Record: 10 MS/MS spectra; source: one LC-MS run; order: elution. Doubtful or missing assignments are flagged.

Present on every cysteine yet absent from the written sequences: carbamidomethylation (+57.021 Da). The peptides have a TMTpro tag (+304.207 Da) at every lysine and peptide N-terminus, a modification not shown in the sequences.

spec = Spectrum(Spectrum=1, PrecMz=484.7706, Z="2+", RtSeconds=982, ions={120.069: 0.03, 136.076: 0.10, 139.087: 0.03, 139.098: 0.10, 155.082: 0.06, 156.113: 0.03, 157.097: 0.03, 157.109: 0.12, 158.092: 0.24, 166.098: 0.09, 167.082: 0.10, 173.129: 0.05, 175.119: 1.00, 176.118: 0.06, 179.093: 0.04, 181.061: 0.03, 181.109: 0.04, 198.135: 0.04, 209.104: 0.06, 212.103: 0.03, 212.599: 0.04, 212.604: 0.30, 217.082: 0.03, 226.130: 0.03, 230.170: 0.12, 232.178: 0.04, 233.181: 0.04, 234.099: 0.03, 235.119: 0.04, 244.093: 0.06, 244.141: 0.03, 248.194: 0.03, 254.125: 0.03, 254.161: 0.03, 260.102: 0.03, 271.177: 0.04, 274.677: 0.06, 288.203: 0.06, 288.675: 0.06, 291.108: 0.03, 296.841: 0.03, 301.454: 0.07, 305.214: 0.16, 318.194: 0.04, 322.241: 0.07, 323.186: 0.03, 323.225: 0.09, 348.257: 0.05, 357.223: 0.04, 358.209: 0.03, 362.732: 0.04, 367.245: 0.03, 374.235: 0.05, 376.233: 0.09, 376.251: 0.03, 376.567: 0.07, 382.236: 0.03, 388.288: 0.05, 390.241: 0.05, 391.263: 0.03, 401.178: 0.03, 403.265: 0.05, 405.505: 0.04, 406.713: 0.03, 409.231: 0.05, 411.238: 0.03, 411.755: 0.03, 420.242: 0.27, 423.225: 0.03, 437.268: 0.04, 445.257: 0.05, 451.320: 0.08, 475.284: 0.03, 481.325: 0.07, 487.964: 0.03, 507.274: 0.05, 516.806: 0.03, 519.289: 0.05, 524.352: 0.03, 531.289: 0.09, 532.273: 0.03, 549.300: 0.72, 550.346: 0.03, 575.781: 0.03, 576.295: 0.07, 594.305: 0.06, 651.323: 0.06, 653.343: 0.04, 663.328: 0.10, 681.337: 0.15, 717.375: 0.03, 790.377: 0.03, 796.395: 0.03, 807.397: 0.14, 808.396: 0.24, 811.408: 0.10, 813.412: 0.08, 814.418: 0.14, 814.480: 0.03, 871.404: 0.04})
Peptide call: no confident match

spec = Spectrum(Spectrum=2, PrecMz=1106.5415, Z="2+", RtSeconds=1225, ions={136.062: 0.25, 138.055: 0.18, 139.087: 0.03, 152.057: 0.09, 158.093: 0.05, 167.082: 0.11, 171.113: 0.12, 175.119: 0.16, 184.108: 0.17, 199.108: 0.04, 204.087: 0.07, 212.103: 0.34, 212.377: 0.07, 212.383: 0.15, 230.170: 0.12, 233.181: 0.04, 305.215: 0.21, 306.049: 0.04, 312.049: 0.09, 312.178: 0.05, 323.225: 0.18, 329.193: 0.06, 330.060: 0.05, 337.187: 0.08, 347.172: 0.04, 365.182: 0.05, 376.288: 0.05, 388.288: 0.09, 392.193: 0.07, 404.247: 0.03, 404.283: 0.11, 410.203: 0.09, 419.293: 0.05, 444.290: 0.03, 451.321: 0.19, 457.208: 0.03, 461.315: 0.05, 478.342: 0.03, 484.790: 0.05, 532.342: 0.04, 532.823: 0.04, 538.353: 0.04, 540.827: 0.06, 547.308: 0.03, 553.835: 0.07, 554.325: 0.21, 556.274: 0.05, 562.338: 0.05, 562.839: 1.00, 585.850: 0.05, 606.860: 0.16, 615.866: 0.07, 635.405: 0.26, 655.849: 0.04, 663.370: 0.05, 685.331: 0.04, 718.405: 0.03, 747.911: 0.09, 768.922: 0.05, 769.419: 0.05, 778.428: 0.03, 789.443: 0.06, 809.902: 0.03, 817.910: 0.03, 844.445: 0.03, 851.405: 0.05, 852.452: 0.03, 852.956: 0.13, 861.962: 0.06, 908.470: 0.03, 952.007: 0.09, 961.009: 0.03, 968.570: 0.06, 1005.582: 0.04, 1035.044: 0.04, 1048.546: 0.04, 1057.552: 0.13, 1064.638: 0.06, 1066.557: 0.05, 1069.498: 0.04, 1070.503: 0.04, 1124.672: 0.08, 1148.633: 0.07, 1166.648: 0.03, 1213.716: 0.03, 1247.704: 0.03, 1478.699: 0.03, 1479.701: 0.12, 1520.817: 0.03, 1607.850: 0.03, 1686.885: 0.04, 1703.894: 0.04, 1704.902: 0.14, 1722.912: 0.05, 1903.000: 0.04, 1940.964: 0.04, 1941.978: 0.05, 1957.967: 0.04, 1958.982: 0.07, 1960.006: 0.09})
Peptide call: not identified

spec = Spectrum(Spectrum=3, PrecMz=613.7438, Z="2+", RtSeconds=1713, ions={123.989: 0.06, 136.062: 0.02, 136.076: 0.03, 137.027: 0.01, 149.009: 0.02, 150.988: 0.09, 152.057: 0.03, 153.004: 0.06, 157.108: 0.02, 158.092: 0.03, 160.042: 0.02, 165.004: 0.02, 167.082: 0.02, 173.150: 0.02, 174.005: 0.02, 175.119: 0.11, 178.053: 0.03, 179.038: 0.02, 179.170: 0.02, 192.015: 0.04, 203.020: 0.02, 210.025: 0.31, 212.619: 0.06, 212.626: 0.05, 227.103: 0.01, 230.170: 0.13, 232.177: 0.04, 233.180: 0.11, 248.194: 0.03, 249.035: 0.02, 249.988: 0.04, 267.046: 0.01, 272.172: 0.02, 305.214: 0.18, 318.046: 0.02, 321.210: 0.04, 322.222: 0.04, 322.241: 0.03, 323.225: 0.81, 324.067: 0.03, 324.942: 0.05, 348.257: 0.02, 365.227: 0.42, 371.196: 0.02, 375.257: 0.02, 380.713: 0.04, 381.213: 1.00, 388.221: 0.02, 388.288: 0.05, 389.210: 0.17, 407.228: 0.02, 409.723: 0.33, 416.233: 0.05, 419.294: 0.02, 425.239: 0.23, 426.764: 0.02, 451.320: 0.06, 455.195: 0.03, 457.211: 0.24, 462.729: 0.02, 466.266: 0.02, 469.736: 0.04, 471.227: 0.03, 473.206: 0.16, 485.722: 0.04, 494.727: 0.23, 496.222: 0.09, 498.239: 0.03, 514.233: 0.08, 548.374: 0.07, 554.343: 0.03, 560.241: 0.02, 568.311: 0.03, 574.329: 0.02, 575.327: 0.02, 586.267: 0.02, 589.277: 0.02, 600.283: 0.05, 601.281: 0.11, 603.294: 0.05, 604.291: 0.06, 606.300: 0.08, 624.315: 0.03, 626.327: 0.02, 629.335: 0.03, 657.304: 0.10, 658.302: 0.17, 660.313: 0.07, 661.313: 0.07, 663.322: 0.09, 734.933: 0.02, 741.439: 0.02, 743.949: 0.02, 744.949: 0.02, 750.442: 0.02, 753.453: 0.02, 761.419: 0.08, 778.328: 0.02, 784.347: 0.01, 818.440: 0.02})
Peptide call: unknown

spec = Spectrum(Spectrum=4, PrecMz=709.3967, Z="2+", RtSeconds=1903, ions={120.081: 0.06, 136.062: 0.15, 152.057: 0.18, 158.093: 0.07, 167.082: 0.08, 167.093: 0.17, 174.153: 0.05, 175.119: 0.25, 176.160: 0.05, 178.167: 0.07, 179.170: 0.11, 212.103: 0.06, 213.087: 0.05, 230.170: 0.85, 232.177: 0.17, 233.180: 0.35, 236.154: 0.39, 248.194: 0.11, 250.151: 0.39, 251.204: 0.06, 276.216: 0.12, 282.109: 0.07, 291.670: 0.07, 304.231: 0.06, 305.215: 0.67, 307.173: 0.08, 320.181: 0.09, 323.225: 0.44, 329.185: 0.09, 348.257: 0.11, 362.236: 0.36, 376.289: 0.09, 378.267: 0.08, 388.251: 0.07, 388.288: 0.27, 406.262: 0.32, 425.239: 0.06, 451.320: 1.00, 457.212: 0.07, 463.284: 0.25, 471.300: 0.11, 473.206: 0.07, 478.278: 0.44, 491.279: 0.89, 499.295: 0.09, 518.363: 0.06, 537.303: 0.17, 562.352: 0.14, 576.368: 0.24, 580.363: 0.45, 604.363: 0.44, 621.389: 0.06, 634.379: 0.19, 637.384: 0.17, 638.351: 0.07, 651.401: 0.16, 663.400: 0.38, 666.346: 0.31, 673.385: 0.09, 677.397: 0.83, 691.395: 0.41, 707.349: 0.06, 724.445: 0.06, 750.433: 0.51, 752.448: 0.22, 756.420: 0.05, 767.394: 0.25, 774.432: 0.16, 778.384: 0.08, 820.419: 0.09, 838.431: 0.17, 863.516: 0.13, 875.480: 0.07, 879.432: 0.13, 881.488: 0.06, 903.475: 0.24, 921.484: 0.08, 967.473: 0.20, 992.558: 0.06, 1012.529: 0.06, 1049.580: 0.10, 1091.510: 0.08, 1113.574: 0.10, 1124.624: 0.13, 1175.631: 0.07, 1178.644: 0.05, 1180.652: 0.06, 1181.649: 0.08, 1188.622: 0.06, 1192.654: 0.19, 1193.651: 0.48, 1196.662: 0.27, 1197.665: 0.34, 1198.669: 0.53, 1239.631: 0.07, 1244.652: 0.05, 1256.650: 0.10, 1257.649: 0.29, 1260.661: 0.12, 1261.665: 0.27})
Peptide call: TMETAEK 0.90
Matched peaks: 305.215 tag ion | 378.267 a1 | 406.262 b1 | 451.320 y1 | 537.303 b2 | 562.352 y2-H2O | 580.363 y2 | 634.379 y3-NH3 | 638.351 a3 | 651.401 y3 | 666.346 b3 | 752.448 y4 | 767.394 b4 | 820.419 b5-H2O | 838.431 b5 | 881.488 y5 | 967.473 b6 | 1012.529 y6

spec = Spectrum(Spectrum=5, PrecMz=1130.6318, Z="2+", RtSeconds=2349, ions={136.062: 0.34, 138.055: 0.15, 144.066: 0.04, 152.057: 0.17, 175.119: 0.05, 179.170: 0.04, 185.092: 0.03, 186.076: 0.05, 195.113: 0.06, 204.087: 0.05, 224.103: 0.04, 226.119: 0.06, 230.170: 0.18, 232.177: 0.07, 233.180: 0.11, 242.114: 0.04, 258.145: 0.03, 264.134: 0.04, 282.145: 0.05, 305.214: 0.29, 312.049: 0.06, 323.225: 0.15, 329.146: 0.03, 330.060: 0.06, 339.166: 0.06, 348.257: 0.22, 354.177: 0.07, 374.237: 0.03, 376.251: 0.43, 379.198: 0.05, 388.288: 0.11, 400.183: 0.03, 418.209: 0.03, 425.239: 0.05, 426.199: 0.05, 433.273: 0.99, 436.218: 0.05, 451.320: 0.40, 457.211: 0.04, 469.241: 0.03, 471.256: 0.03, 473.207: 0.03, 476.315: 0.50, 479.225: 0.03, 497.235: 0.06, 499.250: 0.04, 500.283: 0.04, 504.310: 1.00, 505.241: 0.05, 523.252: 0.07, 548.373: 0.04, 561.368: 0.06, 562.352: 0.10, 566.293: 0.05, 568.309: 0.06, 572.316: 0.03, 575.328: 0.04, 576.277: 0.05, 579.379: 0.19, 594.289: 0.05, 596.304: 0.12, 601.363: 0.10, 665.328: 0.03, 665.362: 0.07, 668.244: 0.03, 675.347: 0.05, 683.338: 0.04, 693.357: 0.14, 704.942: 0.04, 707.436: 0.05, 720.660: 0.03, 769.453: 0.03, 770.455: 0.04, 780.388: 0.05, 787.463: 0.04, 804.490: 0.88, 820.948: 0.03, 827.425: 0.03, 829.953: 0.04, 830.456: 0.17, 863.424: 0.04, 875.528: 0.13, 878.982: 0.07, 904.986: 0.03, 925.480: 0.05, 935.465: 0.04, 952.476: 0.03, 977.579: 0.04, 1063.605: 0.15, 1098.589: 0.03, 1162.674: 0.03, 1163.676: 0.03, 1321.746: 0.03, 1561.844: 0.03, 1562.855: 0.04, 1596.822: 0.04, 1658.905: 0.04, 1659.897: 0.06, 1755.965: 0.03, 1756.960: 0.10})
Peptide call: not identified

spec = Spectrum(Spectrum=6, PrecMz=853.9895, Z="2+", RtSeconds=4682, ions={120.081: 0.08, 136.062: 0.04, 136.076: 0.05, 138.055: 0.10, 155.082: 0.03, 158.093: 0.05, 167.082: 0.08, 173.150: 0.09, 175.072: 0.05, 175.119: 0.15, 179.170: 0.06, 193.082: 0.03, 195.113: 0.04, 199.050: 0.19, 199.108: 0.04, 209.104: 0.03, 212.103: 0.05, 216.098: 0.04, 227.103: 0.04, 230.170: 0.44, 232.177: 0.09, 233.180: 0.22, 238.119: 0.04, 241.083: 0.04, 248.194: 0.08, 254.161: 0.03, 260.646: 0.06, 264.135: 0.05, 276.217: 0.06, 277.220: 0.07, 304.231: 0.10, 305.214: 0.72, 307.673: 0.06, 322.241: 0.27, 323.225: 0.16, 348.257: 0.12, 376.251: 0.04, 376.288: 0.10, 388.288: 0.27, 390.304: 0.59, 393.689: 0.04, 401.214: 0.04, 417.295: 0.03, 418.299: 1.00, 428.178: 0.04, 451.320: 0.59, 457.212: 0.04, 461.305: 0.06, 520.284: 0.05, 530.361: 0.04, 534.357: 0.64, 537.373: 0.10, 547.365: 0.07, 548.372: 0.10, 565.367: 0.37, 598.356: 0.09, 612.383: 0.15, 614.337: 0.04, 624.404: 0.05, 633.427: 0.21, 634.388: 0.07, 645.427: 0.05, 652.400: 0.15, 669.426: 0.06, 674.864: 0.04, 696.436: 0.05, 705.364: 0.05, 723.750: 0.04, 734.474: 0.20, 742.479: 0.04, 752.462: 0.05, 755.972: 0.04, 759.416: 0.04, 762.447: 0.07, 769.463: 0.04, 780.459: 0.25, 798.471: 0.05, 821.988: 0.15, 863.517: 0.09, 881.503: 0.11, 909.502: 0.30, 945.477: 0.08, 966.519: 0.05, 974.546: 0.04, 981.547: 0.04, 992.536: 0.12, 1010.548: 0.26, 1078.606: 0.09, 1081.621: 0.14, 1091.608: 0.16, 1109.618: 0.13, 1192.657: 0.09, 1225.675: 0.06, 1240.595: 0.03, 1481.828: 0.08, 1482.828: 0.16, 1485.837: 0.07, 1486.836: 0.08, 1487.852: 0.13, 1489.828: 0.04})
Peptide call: unidentified

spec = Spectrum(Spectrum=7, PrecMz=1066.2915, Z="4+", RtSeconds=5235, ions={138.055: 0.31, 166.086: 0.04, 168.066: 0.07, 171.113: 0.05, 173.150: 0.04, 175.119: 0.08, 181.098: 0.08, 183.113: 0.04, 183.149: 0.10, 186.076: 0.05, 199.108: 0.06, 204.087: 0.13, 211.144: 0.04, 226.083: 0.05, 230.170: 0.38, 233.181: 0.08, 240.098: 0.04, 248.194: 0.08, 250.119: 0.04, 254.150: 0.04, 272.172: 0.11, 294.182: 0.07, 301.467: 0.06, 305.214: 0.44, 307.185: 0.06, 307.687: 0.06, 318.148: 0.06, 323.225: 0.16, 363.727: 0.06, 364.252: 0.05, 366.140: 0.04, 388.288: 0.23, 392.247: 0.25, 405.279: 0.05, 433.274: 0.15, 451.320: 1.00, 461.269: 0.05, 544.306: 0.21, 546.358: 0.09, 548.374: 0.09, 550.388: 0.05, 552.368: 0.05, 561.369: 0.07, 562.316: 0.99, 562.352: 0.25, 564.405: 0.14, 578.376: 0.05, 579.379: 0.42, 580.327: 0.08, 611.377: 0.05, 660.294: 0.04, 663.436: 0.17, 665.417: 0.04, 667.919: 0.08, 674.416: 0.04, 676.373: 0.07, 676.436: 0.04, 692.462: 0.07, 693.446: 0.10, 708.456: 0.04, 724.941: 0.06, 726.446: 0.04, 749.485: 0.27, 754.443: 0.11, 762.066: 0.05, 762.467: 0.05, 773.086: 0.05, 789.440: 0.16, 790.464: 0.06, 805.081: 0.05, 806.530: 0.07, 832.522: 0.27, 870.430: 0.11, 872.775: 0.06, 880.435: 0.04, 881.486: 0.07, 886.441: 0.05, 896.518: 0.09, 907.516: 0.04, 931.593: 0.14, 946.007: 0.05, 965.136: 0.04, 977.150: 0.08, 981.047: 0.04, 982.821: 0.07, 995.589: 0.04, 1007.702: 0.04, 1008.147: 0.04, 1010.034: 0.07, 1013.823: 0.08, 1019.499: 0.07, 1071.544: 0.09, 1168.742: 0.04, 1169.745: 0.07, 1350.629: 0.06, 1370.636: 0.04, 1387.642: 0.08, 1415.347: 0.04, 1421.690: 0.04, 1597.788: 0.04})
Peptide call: QLQDKLNES[Phospho]DEQHQENEGTNQLVM[Oxidation]GIQK 0.99
Matched peaks: 305.214 tag ion | 318.148 int M[Oxidation]GI | 405.279 a1 | 433.274 b1 | 451.320 y1 | 546.358 b2 | 561.369 y2-H2O | 562.352 y2-NH3 | 579.379 y2 | 611.377 b5++ | 667.919 b6++ | 674.416 b3 | 692.462 y3 | 724.941 b7++ | 749.485 y4 | 789.440 b4 | 832.522 y5-CH4SO | 881.486 b10-H3PO4++ | 896.518 y5 | 931.593 y6-CH4SO | 946.007 b11-H3PO4++ | 995.589 y6 | 1010.034 b12-H3PO4++

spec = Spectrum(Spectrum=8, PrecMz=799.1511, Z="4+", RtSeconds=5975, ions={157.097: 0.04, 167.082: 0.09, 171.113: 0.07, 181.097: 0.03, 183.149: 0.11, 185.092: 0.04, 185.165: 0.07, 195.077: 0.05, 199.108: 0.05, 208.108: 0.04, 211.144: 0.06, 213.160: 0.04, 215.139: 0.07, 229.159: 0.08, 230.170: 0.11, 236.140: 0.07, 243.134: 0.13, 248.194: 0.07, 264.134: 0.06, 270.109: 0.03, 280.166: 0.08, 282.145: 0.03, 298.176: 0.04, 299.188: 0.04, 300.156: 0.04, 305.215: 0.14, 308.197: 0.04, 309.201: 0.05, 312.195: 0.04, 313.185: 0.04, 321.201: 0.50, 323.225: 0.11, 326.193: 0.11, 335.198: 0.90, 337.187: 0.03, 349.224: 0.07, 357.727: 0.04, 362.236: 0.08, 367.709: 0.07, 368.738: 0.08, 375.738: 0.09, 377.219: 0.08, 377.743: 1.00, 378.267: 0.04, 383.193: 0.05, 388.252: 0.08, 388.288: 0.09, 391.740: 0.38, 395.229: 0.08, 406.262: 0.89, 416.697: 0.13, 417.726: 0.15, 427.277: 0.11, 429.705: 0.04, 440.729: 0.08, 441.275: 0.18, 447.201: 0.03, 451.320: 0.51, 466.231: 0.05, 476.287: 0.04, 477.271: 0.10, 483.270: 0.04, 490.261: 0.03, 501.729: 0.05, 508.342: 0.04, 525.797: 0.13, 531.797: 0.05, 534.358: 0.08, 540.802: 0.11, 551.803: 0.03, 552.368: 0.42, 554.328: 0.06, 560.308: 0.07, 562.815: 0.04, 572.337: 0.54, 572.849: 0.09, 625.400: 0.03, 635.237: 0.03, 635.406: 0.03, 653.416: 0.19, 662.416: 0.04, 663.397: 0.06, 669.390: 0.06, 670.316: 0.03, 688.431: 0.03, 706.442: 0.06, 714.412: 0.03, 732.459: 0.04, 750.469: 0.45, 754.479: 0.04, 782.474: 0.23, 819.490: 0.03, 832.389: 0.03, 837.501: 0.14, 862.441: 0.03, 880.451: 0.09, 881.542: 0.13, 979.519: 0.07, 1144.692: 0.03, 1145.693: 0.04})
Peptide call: no peptide assigned

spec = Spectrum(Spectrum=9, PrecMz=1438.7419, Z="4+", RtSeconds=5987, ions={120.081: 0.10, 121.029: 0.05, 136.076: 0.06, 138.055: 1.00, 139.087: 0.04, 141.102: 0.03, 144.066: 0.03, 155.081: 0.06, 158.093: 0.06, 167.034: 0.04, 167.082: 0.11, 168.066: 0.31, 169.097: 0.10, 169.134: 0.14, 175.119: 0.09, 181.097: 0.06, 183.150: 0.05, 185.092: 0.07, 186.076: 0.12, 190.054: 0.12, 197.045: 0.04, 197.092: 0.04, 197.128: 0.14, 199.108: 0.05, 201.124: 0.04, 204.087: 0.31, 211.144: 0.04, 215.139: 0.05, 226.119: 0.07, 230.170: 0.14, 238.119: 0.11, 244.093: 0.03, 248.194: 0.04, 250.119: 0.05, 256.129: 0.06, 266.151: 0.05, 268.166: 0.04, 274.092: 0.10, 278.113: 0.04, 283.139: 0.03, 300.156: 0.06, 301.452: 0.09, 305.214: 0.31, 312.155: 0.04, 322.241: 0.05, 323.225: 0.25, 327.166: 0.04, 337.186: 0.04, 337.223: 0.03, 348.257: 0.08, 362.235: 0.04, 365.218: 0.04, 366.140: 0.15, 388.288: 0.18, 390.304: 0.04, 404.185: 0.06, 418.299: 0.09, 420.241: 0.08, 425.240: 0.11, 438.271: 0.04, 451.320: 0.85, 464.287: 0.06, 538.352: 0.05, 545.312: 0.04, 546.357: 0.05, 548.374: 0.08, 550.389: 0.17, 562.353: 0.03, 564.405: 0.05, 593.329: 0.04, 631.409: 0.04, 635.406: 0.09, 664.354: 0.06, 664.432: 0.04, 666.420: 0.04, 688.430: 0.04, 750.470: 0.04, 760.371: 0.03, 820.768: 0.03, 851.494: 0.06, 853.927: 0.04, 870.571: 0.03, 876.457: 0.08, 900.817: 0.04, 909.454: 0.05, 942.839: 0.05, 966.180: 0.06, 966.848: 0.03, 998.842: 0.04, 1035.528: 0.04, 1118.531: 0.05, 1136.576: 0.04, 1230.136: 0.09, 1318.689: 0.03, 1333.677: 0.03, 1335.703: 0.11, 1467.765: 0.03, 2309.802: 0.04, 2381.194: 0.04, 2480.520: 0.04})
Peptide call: no reliable match

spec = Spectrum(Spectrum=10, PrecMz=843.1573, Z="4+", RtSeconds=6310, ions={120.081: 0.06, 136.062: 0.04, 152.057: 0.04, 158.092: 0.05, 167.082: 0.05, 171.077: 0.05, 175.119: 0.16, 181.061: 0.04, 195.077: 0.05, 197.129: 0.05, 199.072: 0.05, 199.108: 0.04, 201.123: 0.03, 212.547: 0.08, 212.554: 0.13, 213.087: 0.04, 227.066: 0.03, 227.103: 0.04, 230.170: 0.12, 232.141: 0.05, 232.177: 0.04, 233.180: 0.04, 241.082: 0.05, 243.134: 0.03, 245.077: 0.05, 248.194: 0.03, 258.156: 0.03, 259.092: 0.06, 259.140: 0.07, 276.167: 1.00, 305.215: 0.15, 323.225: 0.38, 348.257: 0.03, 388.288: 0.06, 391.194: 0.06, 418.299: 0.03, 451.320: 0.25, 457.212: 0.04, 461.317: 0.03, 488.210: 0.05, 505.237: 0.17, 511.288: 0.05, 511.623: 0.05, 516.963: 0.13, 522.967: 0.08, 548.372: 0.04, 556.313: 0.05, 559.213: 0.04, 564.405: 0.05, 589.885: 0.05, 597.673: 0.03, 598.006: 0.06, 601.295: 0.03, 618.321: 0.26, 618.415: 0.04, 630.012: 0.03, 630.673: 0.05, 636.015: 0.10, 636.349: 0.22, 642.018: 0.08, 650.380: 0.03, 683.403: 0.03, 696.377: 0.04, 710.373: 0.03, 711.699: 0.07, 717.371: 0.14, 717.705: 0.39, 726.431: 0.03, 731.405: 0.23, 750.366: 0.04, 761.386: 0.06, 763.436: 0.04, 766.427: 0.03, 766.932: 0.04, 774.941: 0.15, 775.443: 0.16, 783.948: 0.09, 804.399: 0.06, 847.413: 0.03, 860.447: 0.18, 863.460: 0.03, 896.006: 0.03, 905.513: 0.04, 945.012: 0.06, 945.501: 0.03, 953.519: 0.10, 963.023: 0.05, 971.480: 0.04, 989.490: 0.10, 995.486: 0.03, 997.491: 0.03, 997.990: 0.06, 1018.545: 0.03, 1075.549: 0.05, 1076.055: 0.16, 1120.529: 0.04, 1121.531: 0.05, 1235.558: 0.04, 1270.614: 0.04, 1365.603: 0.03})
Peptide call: no confident match

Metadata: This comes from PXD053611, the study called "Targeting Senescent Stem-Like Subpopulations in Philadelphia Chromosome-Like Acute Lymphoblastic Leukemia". The sample was obtained from Mus musculus. Cells were lysed, digested, desalted and labelled with TMT16, then pooled. The pool was separated by high-pH HPLC into 40 fractions concatenated to 20. Phosphopeptides were enriched with TiO2 and analysed on a Q Exactive HF. The sample: run type: fraction series; material: leukemia cells from xenograft; health: CRLF2-rearranged Ph-like B-cell acute lymphoblastic leukemia; treatment: ruxolitinib in vivo; extract: TiO2 phosphopeptide enrichment; mixed channels: ruxolitinib 0, 3, 7, 28, 56 days in two xenograft models; fraction: 20. Proteolysis was carried out with trypsin. Instrument = Q Exactive HF; fragmentation = HCD.